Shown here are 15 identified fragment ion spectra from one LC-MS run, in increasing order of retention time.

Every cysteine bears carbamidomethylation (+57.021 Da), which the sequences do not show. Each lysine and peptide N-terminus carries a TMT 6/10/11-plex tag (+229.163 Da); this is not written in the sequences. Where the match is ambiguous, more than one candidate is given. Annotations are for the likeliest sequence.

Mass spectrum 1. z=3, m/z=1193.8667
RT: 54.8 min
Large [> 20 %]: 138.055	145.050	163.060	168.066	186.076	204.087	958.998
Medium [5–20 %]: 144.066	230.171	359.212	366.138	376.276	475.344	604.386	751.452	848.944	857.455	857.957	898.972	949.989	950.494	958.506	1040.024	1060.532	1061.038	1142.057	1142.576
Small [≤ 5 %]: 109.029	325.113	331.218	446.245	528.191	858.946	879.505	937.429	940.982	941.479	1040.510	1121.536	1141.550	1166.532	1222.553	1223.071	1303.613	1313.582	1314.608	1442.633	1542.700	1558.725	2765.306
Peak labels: 376.28 [y(1) +K] | 475.34 [y(2) +V] | 604.39 [y(3) +E] | 751.45 [y(4) +F] | 879.51 [y(5) +Q] | 359.21 [b(1) +E] | 446.25 [b(2) +S] | 331.22 [a(1)] | 138.06 [HexNAc fragment] | 144.07 [HexNAc fragment] | 168.07 [HexNAc-2H2O] | 186.08 [HexNAc-H2O] | 204.09 [HexNAc] | 366.14 [HexHexNAc] | 528.19 [Hex2HexNAc] | 857.46 [Y0++] | 959.00 [Y1++] | 1060.53 [Y2++] | 1303.61 [Y5++] | 230.17 [whole tag] | 857.96 [Y0++ iso1] | 1061.04 [Y2++ iso1]
Peptide matches:
1. ESNSSTQFEVK plus an N-glycan near 1865 Da; its composition is open, taking the precursor as the M+1 isotope peak - probable, 90%
Measured neutral mass: 3578.578 Da

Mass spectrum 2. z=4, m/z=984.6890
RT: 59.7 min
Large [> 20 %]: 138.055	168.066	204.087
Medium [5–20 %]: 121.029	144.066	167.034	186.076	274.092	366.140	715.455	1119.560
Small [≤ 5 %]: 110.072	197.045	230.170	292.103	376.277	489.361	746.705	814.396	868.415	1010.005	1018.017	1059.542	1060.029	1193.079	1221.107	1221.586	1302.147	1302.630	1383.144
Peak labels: 376.28 [y(1) +K] | 489.36 [y(2) +L] | 715.46 [y(4) +PE] | 138.06 [HexNAc fragment] | 144.07 [HexNAc fragment] | 168.07 [HexNAc-2H2O] | 186.08 [HexNAc-H2O] | 204.09 [HexNAc] | 366.14 [HexHexNAc] | 746.71 [Y1+++] | 814.40 [Y2+++] | 868.42 [Y3+++] | 1018.02 [Y0++] | 1119.56 [Y1++] | 1221.11 [Y2++] | 1302.15 [Y3++] | 1383.14 [Y4++] | 110.07 [H immonium] | 230.17 [whole tag]
Peptide matches:
1. GENFSCTASHPELK, glycosylated (about 1899 Da of glycan, composition uncertain), taking the precursor as the M+2 isotope peak - probable, 90%
Measured neutral mass: 3934.727 Da

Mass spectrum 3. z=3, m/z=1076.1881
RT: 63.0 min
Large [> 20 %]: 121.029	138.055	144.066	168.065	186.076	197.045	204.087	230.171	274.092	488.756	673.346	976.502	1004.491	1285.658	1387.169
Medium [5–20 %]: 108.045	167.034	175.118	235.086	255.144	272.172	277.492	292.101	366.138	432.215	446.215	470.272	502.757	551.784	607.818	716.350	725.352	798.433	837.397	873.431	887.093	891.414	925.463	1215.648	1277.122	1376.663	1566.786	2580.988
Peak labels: 175.12 [y(1) +R] | 272.17 [y(2) +P] | 470.27 [y(4) +PT] | 798.43 [y(7) +TVQ] | 1566.79 [y(15)] | 891.41 [b(5)] | 446.22 [b(5)++] | 1004.49 [b(6) +I] | 502.76 [b(6)++] | 607.82 [b(8)++ +PI] | 716.35 [b(10)++ +CG] | 837.40 [b(13)++ +QGG] | 255.14 [y(2)-NH3] | 976.50 [a(6)] | 138.06 [HexNAc fragment] | 144.07 [HexNAc fragment] | 168.07 [HexNAc-2H2O] | 186.08 [HexNAc-H2O] | 204.09 [HexNAc] | 274.09 [NeuAc-H2O] | 292.10 [NeuAc] | 366.14 [HexHexNAc] | 1285.66 [Y0++] | 1387.17 [Y1++] | 230.17 [whole tag]
Peptide matches:
1. REECSIPICGQGGVTVQPTPR with O-linked sugar of composition HexNAc1Hex1NeuAc1 (+656.228 Da) (unlocalised) - probable, 90%
Measured neutral mass: 3225.542 Da

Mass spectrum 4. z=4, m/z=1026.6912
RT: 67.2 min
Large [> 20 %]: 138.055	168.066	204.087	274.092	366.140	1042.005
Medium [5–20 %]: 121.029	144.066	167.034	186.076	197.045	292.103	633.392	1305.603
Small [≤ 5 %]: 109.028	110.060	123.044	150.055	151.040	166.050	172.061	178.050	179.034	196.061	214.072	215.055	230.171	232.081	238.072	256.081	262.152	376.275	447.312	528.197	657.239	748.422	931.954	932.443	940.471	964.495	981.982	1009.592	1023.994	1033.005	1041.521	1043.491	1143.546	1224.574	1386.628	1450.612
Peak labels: 376.28 [y(1) +K] | 447.31 [y(2) +A] | 633.39 [y(3) +W] | 748.42 [y(4) +D] | 964.50 [y(6) +SE] | 138.06 [HexNAc fragment] | 144.07 [HexNAc fragment] | 168.07 [HexNAc-2H2O] | 186.08 [HexNAc-H2O] | 204.09 [HexNAc] | 366.14 [HexHexNAc] | 528.20 [Hex2HexNAc] | 940.47 [Y0++] | 1042.01 [Y1++] | 1143.55 [Y2++] | 1224.57 [Y3++] | 1305.60 [Y4++] | 1386.63 [Y5++] | 230.17 [whole tag]
Peptide matches:
1. ENTGGNNSEDWAK carrying about 2223 Da of N-glycan of unsettled composition, taking the precursor as the M+1 isotope peak - probable, 90%
Measured neutral mass: 4102.736 Da

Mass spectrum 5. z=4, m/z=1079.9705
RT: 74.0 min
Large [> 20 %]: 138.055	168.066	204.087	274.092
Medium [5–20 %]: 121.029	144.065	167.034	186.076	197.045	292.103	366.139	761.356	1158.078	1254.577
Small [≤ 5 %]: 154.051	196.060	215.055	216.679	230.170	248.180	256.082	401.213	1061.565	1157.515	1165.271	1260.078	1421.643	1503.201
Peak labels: 401.21 [y(3) +PER] | 761.36 [y(6) +SCI] | 1157.52 [y(10)] | 1254.58 [y(11) +P] | 138.06 [HexNAc fragment] | 144.07 [HexNAc fragment] | 168.07 [HexNAc-2H2O] | 186.08 [HexNAc-H2O] | 204.09 [HexNAc] | 274.09 [NeuAc-H2O] | 292.10 [NeuAc] | 366.14 [HexHexNAc] | 1158.08 [Y1++] | 1421.64 [Y4++] | 230.17 [whole tag]
Peptide matches:
1. N(+2204.77)STVNLPPPSDSCIPER - probable, 90%
Modified residues: an N-glycan of composition HexNAc4Hex5NeuAc2 on N1
Calculated monoisotopic mass: 4315.8245 Da
Protein: Prothrombin (F2, A0ABI7XSQ2)
Measured neutral mass: 4315.853 Da

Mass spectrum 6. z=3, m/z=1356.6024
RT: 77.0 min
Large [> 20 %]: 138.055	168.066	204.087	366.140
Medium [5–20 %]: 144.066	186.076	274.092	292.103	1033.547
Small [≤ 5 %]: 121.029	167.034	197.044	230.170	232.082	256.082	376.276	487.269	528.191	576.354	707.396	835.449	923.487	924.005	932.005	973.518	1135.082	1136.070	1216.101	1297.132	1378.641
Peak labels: 376.28 [y(1) +K] | 576.35 [y(3) +AE] | 707.40 [y(4) +M] | 835.45 [y(5) +Q] | 487.27 [b(2) +QE] | 138.06 [HexNAc fragment] | 144.07 [HexNAc fragment] | 168.07 [HexNAc-2H2O] | 186.08 [HexNAc-H2O] | 204.09 [HexNAc] | 274.09 [NeuAc-H2O] | 292.10 [NeuAc] | 366.14 [HexHexNAc] | 528.19 [Hex2HexNAc] | 932.01 [Y0++] | 1033.55 [Y1++] | 1135.08 [Y2++] | 1216.10 [Y3++] | 1297.13 [Y4++] | 230.17 [whole tag]
Peptide matches:
1. QELN(+2204.77)NSLQMAEK - probable, 90%
Modified residues: an N-glycan of composition HexNAc4Hex5NeuAc2 on N4
Calculated monoisotopic mass: 4066.7698 Da
Protein: Clusterin (CLU, A0ABI7ZKA1)
Measured neutral mass: 4066.785 Da

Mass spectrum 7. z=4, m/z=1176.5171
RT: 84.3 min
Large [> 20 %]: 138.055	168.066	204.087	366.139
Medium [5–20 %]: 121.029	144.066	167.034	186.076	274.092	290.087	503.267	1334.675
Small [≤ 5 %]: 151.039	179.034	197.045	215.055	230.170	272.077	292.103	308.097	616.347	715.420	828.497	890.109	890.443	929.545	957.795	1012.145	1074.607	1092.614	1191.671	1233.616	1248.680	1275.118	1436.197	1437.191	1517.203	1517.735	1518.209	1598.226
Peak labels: 503.27 [b(3) +SAD] | 616.35 [b(4) +L] | 715.42 [b(5) +V] | 828.50 [b(6) +L] | 929.55 [b(7) +T] | 1092.61 [b(8) +Y] | 1191.67 [b(9) +V] | 1248.68 [b(10) +G] | 1074.61 [b(8)-H2O] | 138.06 [HexNAc fragment] | 144.07 [HexNAc fragment] | 168.07 [HexNAc-2H2O] | 186.08 [HexNAc-H2O] | 204.09 [HexNAc] | 274.09 [NeuAc-H2O] | 292.10 [NeuAc] | 366.14 [HexHexNAc] | 890.11 [Y1+++] | 957.80 [Y2+++] | 1334.68 [Y1++] | 1436.20 [Y2++] | 1517.20 [Y3++] | 1598.23 [Y4++] | 230.17 [whole tag] | 890.44 [Y1+++ iso1]
Peptide matches:
1. SADLVLTYVGPQHVGNYSCR with an N-glycan of about 2238 Da, composition not settled - probable, 90%
Measured neutral mass: 4702.039 Da

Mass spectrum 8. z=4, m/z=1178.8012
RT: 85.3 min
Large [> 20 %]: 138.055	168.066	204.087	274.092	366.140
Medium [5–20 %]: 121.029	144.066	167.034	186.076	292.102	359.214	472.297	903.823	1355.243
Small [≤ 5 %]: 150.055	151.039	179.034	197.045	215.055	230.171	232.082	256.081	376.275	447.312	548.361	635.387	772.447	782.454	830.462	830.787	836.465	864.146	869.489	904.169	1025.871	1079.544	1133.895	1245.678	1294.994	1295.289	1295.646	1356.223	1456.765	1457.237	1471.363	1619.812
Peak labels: 376.28 [y(1) +K] | 447.31 [y(2) +A] | 548.36 [y(3) +T] | 635.39 [y(4) +S] | 772.45 [y(5) +H] | 359.21 [b(1) +E] | 472.30 [b(2) +I] | 782.45 [b(5) +PVN] | 869.49 [b(6) +S] | 138.06 [HexNAc fragment] | 144.07 [HexNAc fragment] | 168.07 [HexNAc-2H2O] | 186.08 [HexNAc-H2O] | 204.09 [HexNAc] | 274.09 [NeuAc-H2O] | 292.10 [NeuAc] | 366.14 [HexHexNAc] | 903.82 [Y1+++] | 1079.54 [Y4+++] | 1355.24 [Y1++] | 1456.77 [Y2++] | 230.17 [whole tag]
Peptide matches:
1. EIPVNSPELEVALN(+2204.77)HSTAK selected as M+1 - probable, 90%
Modified residues: an N-glycan of composition HexNAc4Hex5NeuAc2 on N14
Calculated monoisotopic mass: 4710.1569 Da
Protein: Cystatin kininogen-type domain-containing protein (KNG1, A0ABI7ZEX4)
Measured neutral mass: 4711.176 Da (M+1 peak)

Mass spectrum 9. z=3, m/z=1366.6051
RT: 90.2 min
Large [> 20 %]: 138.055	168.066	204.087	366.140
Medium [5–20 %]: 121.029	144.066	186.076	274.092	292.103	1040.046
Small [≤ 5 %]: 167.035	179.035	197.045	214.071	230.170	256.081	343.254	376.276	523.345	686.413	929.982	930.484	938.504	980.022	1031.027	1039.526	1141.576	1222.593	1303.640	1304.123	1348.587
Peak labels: 376.28 [y(1) +K] | 523.35 [y(2) +F] | 686.41 [y(3) +Y] | 343.25 [b(1) +L] | 138.06 [HexNAc fragment] | 144.07 [HexNAc fragment] | 168.07 [HexNAc-2H2O] | 186.08 [HexNAc-H2O] | 204.09 [HexNAc] | 274.09 [NeuAc-H2O] | 292.10 [NeuAc] | 366.14 [HexHexNAc] | 938.50 [Y0++] | 1040.05 [Y1++] | 1141.58 [Y2++] | 1222.59 [Y3++] | 1303.64 [Y4++] | 230.17 [whole tag]
Peptide matches:
1. LNAENNGTFYFK carrying about 2222 Da of N-glycan of unsettled composition - probable, 90%
Measured neutral mass: 4096.793 Da

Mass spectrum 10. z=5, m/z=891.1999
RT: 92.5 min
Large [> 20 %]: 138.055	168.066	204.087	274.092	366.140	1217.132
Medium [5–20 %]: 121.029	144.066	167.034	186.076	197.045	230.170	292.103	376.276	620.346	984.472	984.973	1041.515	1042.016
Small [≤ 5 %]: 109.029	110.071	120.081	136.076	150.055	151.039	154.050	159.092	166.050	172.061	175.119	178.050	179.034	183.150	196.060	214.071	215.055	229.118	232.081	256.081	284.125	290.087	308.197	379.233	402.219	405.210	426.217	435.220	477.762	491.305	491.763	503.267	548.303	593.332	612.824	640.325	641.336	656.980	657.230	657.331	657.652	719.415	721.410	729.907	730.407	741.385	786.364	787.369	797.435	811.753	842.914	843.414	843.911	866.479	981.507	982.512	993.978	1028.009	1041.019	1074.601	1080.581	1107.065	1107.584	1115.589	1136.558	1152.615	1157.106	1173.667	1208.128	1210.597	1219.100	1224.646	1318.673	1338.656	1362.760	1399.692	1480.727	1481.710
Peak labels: 175.12 [y(1) +R] | 405.21 [y(3) +TE] | 402.22 [b(2) +GD] | 503.27 [b(3) +T] | 640.33 [b(4) +H] | 435.22 [b(6)++ +TQ] | 982.51 [b(7) +I] | 491.76 [b(7)++] | 548.30 [b(8)++ +L] | 1224.65 [b(9) +E] | 612.82 [b(9)++] | 641.34 [b(10)++ +G] | 426.22 [b(6)-H2O++] | 138.06 [HexNAc fragment] | 144.07 [HexNAc fragment] | 168.07 [HexNAc-2H2O] | 186.08 [HexNAc-H2O] | 204.09 [HexNAc] | 274.09 [NeuAc-H2O] | 292.10 [NeuAc] | 366.14 [HexHexNAc] | 657.23 [HexHexNAcNeuAc] | 811.75 [Y1+++] | 1115.59 [Y0++] | 1217.13 [Y1++] | 1318.67 [Y2++] | 1399.69 [Y3++] | 1480.73 [Y4++] | 110.07 [H immonium] | 120.08 [F immonium] | 230.17 [whole tag]
Peptide matches:
1. GDTHTQILEGLGFNLTER, glycosylated (about 2222 Da of glycan, composition uncertain) - probable, 90%
Measured neutral mass: 4450.963 Da

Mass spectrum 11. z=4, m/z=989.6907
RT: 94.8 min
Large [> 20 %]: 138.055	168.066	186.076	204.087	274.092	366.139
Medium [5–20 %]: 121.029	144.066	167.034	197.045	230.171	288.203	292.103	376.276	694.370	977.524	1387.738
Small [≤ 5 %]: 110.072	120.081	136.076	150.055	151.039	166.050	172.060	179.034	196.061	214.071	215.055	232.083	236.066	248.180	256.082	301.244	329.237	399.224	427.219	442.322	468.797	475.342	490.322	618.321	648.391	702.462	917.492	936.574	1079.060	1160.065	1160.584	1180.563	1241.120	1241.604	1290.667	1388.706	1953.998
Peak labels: 288.20 [y(2) +LR] | 618.32 [y(5) +SQD] | 329.24 [b(1) +V] | 442.32 [b(2) +I] | 301.24 [a(1)] | 138.06 [HexNAc fragment] | 144.07 [HexNAc fragment] | 168.07 [HexNAc-2H2O] | 186.08 [HexNAc-H2O] | 204.09 [HexNAc] | 274.09 [NeuAc-H2O] | 292.10 [NeuAc] | 366.14 [HexHexNAc] | 977.52 [Y1++] | 1079.06 [Y2++] | 1160.07 [Y3++] | 1241.12 [Y4++] | 1954.00 [Y1] | 136.08 [Y immonium] | 230.17 [whole tag]
Peptide matches:
1. VIATYLN(+2204.77)ESQDLR - probable, 90%
Modified residues: an N-glycan of composition HexNAc4Hex5NeuAc2 on N7
Calculated monoisotopic mass: 3954.7188 Da
Protein: Histidine-rich glycoprotein (HRG, A0ABI7ZG80)
Measured neutral mass: 3954.734 Da

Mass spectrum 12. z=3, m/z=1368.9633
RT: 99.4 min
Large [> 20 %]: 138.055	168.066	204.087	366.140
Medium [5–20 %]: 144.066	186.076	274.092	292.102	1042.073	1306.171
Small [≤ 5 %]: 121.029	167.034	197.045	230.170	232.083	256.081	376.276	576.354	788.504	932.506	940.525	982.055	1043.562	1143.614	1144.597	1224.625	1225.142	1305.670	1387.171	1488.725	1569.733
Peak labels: 376.28 [y(1) +K] | 576.35 [y(3) +AE] | 788.50 [y(5) +LV] | 138.06 [HexNAc fragment] | 144.07 [HexNAc fragment] | 168.07 [HexNAc-2H2O] | 186.08 [HexNAc-H2O] | 204.09 [HexNAc] | 366.14 [HexHexNAc] | 940.53 [Y0++] | 1042.07 [Y1++] | 1143.61 [Y2++] | 1224.63 [Y3++] | 1305.67 [Y4++] | 230.17 [whole tag] | 1306.17 [Y4++ iso1]
Peptide matches:
1. GNQSLFTDLVAEK carrying about 2223 Da of N-glycan of unsettled composition, taking the precursor as the M+2 isotope peak - probable, 90%
Measured neutral mass: 4103.868 Da

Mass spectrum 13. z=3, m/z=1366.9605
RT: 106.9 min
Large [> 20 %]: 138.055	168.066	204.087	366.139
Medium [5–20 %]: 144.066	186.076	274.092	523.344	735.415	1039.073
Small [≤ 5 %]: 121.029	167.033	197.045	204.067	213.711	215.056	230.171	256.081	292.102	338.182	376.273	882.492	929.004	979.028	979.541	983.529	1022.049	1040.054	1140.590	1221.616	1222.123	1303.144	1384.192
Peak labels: 376.27 [y(1) +K] | 523.34 [y(2) +F] | 735.42 [y(4) +PD] | 882.49 [y(5) +F] | 983.53 [y(6) +T] | 138.06 [HexNAc fragment] | 144.07 [HexNAc fragment] | 168.07 [HexNAc-2H2O] | 186.08 [HexNAc-H2O] | 204.09 [HexNAc] | 366.14 [HexHexNAc] | 1039.07 [Y1++] | 1140.59 [Y2++] | 1221.62 [Y3++] | 230.17 [whole tag] | 1222.12 [Y3++ iso1]
Peptide matches:
1. NYTGIITFPDFK, glycosylated (about 2223 Da of glycan, composition uncertain), taking the precursor as the M+2 isotope peak - probable, 90%
Measured neutral mass: 4097.860 Da

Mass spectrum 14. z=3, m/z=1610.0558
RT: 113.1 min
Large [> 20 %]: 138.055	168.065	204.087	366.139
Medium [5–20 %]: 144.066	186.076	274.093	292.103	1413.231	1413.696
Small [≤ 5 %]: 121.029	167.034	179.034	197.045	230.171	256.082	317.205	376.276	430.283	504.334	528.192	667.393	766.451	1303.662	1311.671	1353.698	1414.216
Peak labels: 376.28 [y(1) +K] | 504.33 [y(3) +GA] | 667.39 [y(4) +Y] | 766.45 [y(5) +V] | 317.21 [b(1) +S] | 430.28 [b(2) +I] | 138.06 [HexNAc fragment] | 144.07 [HexNAc fragment] | 168.07 [HexNAc-2H2O] | 186.08 [HexNAc-H2O] | 204.09 [HexNAc] | 274.09 [NeuAc-H2O] | 292.10 [NeuAc] | 366.14 [HexHexNAc] | 528.19 [Hex2HexNAc] | 1311.67 [Y0++] | 1413.23 [Y1++] | 230.17 [whole tag]
Peptide matches:
1. SITFN(+2204.77)ETYQDISEVVYGAK selected as M+1 - probable, 90%
Modified residues: an N-glycan of composition HexNAc4Hex5NeuAc2 on N5
Calculated monoisotopic mass: 4826.1355 Da
Measured neutral mass: 4827.146 Da (M+1 peak)

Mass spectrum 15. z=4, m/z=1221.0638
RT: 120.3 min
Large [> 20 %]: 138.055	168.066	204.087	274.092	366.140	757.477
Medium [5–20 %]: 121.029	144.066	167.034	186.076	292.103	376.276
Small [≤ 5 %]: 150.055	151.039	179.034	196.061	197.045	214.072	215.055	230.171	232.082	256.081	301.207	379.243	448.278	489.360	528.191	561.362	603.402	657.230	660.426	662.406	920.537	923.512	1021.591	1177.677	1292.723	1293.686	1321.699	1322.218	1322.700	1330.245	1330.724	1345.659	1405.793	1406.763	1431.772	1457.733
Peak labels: 376.28 [y(1) +K] | 489.36 [y(2) +I] | 603.40 [y(3) +N] | 660.43 [y(4) +G] | 757.48 [y(5) +P] | 379.24 [y(5)++] | 920.54 [y(6) +Y] | 1021.59 [y(7) +T] | 1177.68 [y(9) +GV] | 1292.72 [y(10) +D] | 1405.79 [y(11) +I] | 301.21 [b(1) +A] | 448.28 [b(2) +F] | 561.36 [b(3) +I] | 662.41 [b(4) +T] | 923.51 [b(6) +NF] | 138.06 [HexNAc fragment] | 144.07 [HexNAc fragment] | 168.07 [HexNAc-2H2O] | 186.08 [HexNAc-H2O] | 204.09 [HexNAc] | 274.09 [NeuAc-H2O] | 292.10 [NeuAc] | 366.14 [HexHexNAc] | 528.19 [Hex2HexNAc] | 657.23 [HexHexNAcNeuAc] | 1330.25 [Y0++] | 1431.77 [Y1++] | 230.17 [whole tag]
Peptide matches:
1. AFITNFSMIIDGVTYPGNIK with an N-glycan of about 2222 Da, composition not settled - probable, 90%
Measured neutral mass: 4880.226 Da

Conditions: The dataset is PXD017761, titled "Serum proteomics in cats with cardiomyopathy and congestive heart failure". Taxon: Felis catus. Experimental condition: material: serum. Protein digestion was performed with trypsin. MS used: Q Exactive.